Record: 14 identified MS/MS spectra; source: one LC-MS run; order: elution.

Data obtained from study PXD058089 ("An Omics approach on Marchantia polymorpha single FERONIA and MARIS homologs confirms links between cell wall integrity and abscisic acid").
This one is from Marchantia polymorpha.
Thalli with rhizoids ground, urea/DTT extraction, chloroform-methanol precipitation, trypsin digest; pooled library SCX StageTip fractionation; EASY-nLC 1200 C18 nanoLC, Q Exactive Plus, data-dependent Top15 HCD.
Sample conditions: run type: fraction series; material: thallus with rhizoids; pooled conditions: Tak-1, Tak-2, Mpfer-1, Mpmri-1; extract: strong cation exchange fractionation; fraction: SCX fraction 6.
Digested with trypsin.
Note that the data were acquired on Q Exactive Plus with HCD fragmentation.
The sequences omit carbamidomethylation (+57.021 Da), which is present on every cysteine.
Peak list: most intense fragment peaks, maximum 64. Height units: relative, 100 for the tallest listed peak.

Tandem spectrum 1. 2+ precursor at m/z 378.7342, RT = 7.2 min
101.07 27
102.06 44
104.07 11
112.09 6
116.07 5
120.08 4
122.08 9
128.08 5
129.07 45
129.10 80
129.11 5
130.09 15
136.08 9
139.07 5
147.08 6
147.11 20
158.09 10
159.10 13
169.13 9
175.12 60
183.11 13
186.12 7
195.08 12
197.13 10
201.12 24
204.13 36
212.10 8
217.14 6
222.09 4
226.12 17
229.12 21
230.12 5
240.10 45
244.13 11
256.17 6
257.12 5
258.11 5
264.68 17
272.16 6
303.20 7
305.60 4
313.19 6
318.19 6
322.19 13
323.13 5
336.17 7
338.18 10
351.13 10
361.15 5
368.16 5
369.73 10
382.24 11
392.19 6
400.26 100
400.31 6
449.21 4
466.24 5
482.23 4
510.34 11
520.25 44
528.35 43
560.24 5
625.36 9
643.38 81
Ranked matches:
1) LDKPVGK | very high, 99%
What each peak is:
129.10  y1-18
130.09  y1-17
147.11  y1
186.12  y2-18
201.12  a2
204.13  y2
229.12  b2
230.12  b2 isotope
256.17  y5-17^2+
264.68  y5^2+
303.20  y3
313.19  y6-18^2+
322.19  y6^2+
369.73  precursor-18^2+
382.24  y4-18
400.26  y4
528.35  y5
625.36  y6-18
643.38  y6

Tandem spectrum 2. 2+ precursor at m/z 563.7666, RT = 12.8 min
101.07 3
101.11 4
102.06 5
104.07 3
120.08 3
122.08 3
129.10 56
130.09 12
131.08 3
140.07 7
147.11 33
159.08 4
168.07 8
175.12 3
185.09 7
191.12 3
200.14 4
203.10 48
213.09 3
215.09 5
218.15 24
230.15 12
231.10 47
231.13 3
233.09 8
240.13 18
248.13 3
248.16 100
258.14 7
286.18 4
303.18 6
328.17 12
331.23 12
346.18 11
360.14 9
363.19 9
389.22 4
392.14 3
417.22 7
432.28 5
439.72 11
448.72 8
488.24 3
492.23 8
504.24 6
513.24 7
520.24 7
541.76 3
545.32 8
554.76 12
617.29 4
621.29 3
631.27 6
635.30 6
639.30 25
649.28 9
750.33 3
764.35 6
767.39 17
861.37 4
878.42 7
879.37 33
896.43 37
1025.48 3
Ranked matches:
1) TEEKFEDTK | very high, 99%
What each peak is:
101.11  K immonium
102.06  E immonium
120.08  F immonium
129.10  y1-18
130.09  y1-17
147.11  y1
203.10  a2
213.09  b2-18
230.15  y2-18
231.10  b2
231.13  y2-17
240.13  int. EK-18
248.16  y2
258.14  int. EK
360.14  b3
363.19  y3
392.14  int. FED
439.72  y7-18^2+
448.72  y7^2+
488.24  b4
492.23  y4
504.24  y8-18^2+
513.24  y8^2+
520.24  int. KFED
554.76  precursor-18^2+
617.29  b5-18
621.29  y5-18
635.30  b5
639.30  y5
764.35  b6
767.39  y6
878.42  y7-18
879.37  b7
896.43  y7
1025.48  y8

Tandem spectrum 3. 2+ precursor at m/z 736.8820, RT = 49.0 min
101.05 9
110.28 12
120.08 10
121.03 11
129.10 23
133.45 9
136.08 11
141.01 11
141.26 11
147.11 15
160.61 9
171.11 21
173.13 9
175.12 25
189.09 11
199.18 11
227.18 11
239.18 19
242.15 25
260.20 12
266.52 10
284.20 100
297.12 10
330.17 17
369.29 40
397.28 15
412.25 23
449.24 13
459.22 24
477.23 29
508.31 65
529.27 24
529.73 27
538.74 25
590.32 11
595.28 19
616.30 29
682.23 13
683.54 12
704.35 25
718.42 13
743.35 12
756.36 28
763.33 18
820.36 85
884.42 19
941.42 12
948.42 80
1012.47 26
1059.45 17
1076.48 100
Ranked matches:
1) IGLIQQGM[Oxidation]SPQER | very high, 99%
What each peak is:
171.11  b2
175.12  y1
199.18  int. LI-28
227.18  int. LI
242.15  int. IQ
284.20  b3
369.29  a4
397.28  b4
412.25  int. GLIQ
508.31  b5-17
529.27  y4
529.73  y9-18^2+
538.74  y9^2+
595.28  y10^2+
616.30  y5
756.36  y7-64
763.33  y6
820.36  y7
884.42  y8-64
948.42  y8
1059.45  y9-17
1076.48  y9

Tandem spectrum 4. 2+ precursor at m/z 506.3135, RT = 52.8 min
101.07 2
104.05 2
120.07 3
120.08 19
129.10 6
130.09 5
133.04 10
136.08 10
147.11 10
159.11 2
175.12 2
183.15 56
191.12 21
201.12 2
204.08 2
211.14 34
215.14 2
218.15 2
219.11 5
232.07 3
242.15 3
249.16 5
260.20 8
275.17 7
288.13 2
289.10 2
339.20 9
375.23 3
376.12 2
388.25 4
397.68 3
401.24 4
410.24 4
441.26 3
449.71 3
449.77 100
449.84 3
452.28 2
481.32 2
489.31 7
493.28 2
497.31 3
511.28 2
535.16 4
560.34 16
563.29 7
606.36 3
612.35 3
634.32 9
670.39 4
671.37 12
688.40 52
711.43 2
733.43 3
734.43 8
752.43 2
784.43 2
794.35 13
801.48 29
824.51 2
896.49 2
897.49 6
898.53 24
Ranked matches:
1) IPIQATIGAK | very high, 99%
What each peak is:
101.07  Q immonium
129.10  y1-18
130.09  y1-17
147.11  y1
183.15  a2
201.12  y2-17
211.14  b2
215.14  int. TI
218.15  y2
242.15  int. IQ
275.17  y3
339.20  int. PIQ
388.25  y4
401.24  y8^2+
410.24  int. PIQA
441.26  y9-17^2+
449.77  y9^2+
452.28  b4
489.31  y5
497.31  precursor-18^2+
511.28  int. PIQAT
560.34  y6
606.36  b6-18
670.39  y7-18
671.37  y7-17
688.40  y7
801.48  y8
898.53  y9

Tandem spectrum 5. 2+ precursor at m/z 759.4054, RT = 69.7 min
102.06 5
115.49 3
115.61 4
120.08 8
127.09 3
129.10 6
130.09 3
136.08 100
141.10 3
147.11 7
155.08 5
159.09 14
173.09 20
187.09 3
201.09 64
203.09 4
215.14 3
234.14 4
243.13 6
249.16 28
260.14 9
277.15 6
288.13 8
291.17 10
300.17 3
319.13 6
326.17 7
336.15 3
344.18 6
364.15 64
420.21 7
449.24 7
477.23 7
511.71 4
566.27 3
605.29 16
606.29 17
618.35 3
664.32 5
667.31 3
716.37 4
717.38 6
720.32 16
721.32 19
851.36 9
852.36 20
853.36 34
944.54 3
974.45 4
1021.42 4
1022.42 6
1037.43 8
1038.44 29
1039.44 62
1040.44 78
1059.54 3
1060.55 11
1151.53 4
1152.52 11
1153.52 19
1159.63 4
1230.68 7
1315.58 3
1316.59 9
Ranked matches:
1) TWASQQVVTAGELK | high, 90%
What each peak is:
102.06  E immonium
129.10  y1-18
130.09  y1-17
147.11  y1
159.09  W immonium
260.14  a2
288.13  b2
618.35  y6
944.54  y9
1159.63  y11
1230.68  y12

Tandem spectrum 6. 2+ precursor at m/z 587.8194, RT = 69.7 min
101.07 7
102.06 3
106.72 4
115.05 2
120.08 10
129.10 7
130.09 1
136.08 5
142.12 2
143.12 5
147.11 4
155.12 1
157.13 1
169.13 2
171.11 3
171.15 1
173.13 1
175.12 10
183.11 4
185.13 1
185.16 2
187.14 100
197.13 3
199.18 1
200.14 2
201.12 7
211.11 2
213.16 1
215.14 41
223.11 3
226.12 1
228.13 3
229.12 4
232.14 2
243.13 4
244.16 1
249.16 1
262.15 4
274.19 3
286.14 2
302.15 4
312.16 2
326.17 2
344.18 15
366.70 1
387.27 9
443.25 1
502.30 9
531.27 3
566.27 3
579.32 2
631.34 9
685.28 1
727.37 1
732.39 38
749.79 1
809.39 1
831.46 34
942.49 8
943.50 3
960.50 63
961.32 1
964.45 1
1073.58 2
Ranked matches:
1) TLEVTEDLVR | very high, 99%
What each peak is:
102.06  E immonium
173.13  int. VT-28
175.12  y1
183.11  int. VT-18
185.16  int. LV-28
187.14  a2
197.13  b2-18
201.12  int. VT
211.11  int. EV-18
213.16  int. LV
215.14  b2
229.12  int. EV
243.13  int. LE
274.19  y2
326.17  b3-18
344.18  b3
366.70  y6^2+
387.27  y3
443.25  b4
502.30  y4
631.34  y5
732.39  y6
831.46  y7
942.49  y8-18
960.50  y8
1073.58  y9

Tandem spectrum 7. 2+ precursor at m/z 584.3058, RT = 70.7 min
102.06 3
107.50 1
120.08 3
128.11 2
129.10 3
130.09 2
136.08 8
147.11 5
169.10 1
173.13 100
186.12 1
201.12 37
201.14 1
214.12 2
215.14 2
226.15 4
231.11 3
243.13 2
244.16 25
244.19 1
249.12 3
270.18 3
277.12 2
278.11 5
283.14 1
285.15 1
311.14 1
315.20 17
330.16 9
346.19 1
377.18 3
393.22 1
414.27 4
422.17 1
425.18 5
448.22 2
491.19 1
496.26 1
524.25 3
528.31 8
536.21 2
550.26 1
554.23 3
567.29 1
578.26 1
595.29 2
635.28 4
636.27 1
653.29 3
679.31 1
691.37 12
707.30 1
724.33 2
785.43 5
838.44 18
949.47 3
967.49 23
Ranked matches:
1) SLEFYNVAPK | very high, 99%
What each peak is:
102.06  E immonium
120.08  F immonium
129.10  y1-18
130.09  y1-17
136.08  Y immonium
147.11  y1
169.10  int. AP
173.13  a2
186.12  int. NV-28
201.12  b2
214.12  int. NV
215.14  int. LE-28
226.15  y2-18
243.13  int. LE
244.16  y2
249.12  int. EF-28
277.12  int. EF
278.11  int. YN
283.14  int. FY-28
285.15  int. NVA
311.14  int. FY
315.20  y3
330.16  b3
346.19  y6^2+
377.18  int. YNV
414.27  y4
425.18  int. FYN
448.22  int. YNVA
524.25  int. FYNV
528.31  y5
554.23  int. EFYN
691.37  y6
838.44  y7
949.47  y8-18
967.49  y8

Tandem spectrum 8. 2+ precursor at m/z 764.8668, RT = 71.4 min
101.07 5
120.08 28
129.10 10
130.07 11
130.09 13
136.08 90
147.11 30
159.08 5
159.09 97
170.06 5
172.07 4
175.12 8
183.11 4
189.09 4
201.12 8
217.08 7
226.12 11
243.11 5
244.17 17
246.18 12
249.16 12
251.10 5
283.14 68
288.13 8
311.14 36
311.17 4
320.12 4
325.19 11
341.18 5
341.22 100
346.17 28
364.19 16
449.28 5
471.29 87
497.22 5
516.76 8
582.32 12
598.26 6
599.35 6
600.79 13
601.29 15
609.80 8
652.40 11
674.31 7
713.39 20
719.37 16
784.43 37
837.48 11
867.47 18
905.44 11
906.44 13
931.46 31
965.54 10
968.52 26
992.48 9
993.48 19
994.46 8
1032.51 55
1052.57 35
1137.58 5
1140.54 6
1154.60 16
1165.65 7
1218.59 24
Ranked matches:
1) YFWTM[Oxidation]ANQPQVK | very high, 99%
What each peak is:
101.07  Q immonium
120.08  F immonium
129.10  y1-18
130.09  y1-17
136.08  Y immonium
147.11  y1
159.09  W immonium
226.12  int. QP
243.11  int. NQ
246.18  y2
283.14  a2
288.13  int. WT
311.14  b2
320.12  int. TM[Oxidation]A
325.19  int. PQV
471.29  y4
497.22  b3
516.76  y9^2+
582.32  y5-17
598.26  b4
599.35  y5
600.79  y10-18^2+
601.29  y10-17^2+
609.80  y10^2+
713.39  y6
784.43  y7
867.47  y8-64
931.46  y8
968.52  y9-64
1032.51  y9
1218.59  y10
Likely also present: LSYLSQANPTLPPK, 2+, precursor 764.92. Ions: b2 201.12, y2 244.17, y3 341.22, b3 364.19, y6 652.40, y8 837.48, y9 965.54, y10 1052.57, y11 1165.65

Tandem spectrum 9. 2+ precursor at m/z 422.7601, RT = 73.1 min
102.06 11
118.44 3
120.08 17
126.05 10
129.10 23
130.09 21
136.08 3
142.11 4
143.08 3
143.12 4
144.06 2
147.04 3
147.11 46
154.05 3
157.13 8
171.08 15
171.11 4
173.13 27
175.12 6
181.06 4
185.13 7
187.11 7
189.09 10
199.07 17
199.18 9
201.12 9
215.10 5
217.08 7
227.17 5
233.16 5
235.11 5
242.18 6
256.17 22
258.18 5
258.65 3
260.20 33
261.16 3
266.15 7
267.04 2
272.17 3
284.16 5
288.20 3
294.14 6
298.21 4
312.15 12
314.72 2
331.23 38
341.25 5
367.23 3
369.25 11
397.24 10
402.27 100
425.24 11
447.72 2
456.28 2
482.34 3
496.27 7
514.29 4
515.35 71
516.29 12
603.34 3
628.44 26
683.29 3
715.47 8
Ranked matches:
1) ESLLAALK | very high, 99%
What each peak is:
102.06  a1
129.10  y1-18
130.09  y1-17
143.08  int. AA
147.11  y1
157.13  int. LA-28
173.13  int. SL-28
185.13  int. LA
189.09  a2
199.07  b2-18
199.18  int. LL-28
201.12  int. SL
217.08  b2
227.17  int. LL
242.18  y2-18
256.17  int. LAA
258.18  y5^2+
260.20  y2
298.21  int. LLA
312.15  b3-18
314.72  y6^2+
331.23  y3
369.25  int. LLAA
402.27  y4
425.24  b4-18
496.27  b5-18
515.35  y5
628.44  y6
715.47  y7

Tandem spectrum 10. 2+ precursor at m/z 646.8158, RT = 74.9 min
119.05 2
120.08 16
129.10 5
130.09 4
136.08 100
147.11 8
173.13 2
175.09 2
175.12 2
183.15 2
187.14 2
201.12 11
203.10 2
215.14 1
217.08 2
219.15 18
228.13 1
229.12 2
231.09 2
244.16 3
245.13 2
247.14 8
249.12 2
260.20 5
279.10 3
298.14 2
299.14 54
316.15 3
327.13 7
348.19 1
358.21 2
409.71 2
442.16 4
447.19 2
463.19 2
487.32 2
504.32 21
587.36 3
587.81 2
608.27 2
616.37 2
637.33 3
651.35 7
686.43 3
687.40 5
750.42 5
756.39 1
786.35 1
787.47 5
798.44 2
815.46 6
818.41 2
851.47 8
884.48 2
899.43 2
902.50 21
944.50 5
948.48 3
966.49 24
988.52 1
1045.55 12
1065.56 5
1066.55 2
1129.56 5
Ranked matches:
1) YYDTVM[Oxidation]PFLK | very high, 99%
What each peak is:
120.08  F immonium
129.10  y1-18
130.09  y1-17
136.08  Y immonium
147.11  y1
173.13  int. TV-28
201.12  int. TV
217.08  int. DT
245.13  int. PF
260.20  y2
279.10  int. YD
298.14  int. DTV-18
299.14  a2
316.15  int. DTV
327.13  b2
358.21  int. PFL
442.16  b3
463.19  int. DTVM[Oxidation]
504.32  y4
587.36  y5-64
651.35  y5
686.43  y6-64
750.42  y6
787.47  y7-64
851.47  y7
902.50  y8-64
948.48  y8-18
966.49  y8
1065.56  y9-64
1129.56  y9
Likely also present: VFTEQAENLLK, 2+, precursor 646.35. Ions: b2 247.14, b3 348.19, y4 487.32, y5 616.37, y6 687.40, y7 815.46, y8 944.50, y9 1045.55

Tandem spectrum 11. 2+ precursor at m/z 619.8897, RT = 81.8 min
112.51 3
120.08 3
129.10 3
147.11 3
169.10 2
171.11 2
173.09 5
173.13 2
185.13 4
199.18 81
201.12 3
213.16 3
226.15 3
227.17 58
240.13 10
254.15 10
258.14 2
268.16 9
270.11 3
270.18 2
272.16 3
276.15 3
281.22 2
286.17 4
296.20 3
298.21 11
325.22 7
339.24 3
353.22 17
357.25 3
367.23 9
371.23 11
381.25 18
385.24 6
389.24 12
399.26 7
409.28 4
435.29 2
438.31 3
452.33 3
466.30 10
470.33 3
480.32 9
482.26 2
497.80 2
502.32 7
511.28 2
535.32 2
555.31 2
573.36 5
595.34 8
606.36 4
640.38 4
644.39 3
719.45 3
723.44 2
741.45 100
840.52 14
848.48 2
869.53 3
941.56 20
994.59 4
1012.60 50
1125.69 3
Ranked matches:
1) LLATVPAAILEK | very high, 99%
What each peak is:
129.10  y1-18
147.11  y1
169.10  int. PA
173.09  int. AT
173.13  int. TV-28
185.13  int. LA
199.18  a2
201.12  int. TV
227.17  b2
240.13  int. PAA
254.15  int. ATV-18
258.14  y2-18
268.16  int. VPA
272.16  int. ATV
276.15  y2
286.17  int. LAT
298.21  b3
353.22  int. PAAI
371.23  y7^2+
381.25  b4-18
385.24  int. LATV
389.24  y3
399.26  b4
466.30  int. PAAIL
480.32  b5-18
497.80  y10-18^2+
502.32  y4
573.36  y5
595.34  int. PAAILE
644.39  y6
719.45  b8-18
723.44  y7-18
741.45  y7
840.52  y8
941.56  y9
994.59  y10-18
1012.60  y10
1125.69  y11

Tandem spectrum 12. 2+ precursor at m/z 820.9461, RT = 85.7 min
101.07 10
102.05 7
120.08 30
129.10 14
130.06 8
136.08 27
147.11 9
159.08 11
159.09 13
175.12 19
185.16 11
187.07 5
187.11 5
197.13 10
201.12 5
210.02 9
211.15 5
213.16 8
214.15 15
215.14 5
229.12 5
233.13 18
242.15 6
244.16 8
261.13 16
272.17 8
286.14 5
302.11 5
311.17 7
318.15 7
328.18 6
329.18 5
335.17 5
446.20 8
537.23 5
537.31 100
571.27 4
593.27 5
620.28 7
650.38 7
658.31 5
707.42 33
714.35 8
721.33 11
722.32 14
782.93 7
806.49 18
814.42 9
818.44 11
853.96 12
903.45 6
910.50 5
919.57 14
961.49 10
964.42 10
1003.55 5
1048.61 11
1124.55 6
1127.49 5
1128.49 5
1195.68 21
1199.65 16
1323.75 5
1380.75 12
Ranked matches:
1) M[Oxidation]LGQFELVGIPPAPR | very high, 99%
What each peak is:
101.07  Q immonium
102.05  E immonium
120.08  F immonium
175.12  y1
185.16  int. LV-28
197.13  b2-64
213.16  int. LV
233.13  a2
261.13  b2
272.17  y2
318.15  b3
446.20  b4
537.31  y5
593.27  b5
658.31  b6-64
707.42  y7
722.32  b6
806.49  y8
919.57  y9
1048.61  y10
1195.68  y11
1323.75  y12
1380.75  y13

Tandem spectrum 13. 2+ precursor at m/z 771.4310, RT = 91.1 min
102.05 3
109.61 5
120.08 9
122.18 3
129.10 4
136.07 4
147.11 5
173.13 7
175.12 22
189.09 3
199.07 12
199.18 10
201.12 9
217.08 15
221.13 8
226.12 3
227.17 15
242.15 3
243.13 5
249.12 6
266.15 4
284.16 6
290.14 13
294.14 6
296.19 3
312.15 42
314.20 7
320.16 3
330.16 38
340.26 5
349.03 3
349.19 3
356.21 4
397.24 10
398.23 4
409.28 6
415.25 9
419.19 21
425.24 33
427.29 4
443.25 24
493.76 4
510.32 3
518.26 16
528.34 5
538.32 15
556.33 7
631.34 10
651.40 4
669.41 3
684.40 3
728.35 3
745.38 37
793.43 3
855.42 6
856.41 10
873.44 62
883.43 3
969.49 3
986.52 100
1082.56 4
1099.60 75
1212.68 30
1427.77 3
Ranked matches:
1) ESILLLQNLVEDR | very high, 99%
What each peak is:
102.05  a1
173.13  int. SI-28
175.12  y1
189.09  a2
199.07  b2-18
199.18  int. IL-28
201.12  int. SI
217.08  b2
227.17  int. IL
242.15  int. LQ
290.14  y2
296.19  int. SIL-18
312.15  b3-18
314.20  int. SIL
330.16  b3
340.26  int. ILL
415.25  a4
419.19  y3
425.24  b4-18
427.29  int. SILL
443.25  b4
493.76  y8^2+
518.26  y4
528.34  a5
538.32  b5-18
556.33  b5
631.34  y5
651.40  b6-18
669.41  b6
728.35  y6-17
745.38  y6
855.42  y7-18
856.41  y7-17
873.44  y7
969.49  y8-17
986.52  y8
1099.60  y9
1212.68  y10

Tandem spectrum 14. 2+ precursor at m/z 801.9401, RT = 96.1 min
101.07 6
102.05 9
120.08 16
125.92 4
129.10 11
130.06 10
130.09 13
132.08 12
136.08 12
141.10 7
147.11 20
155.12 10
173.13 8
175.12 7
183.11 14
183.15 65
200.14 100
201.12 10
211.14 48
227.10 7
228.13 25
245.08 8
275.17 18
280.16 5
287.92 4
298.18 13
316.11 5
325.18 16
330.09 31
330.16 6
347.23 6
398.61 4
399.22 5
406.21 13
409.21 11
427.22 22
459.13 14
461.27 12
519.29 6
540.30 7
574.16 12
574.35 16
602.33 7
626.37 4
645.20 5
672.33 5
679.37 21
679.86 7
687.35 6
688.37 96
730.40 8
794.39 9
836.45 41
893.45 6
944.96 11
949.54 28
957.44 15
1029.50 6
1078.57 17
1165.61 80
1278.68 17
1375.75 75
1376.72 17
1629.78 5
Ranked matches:
1) NLPLSELFDINSIK | very high, 99%
What each peak is:
102.05  E immonium
120.08  F immonium
129.10  y1-18
130.09  y1-17
147.11  y1
173.13  int. LS-28
183.11  int. LS-18
183.15  int. LP-28
200.14  a2
201.12  int. LS
211.14  int. LP
228.13  b2
280.16  int. PLS-18
298.18  int. PLS
325.18  b3
330.16  int. LSE
347.23  y3
427.22  int. PLSE
461.27  y4
540.30  int. PLSEL
574.35  y5
679.37  y12-18^2+
679.86  y12-17^2+
688.37  y12^2+
836.45  y7
949.54  y8
1078.57  y9
1165.61  y10
1278.68  y11
1375.75  y12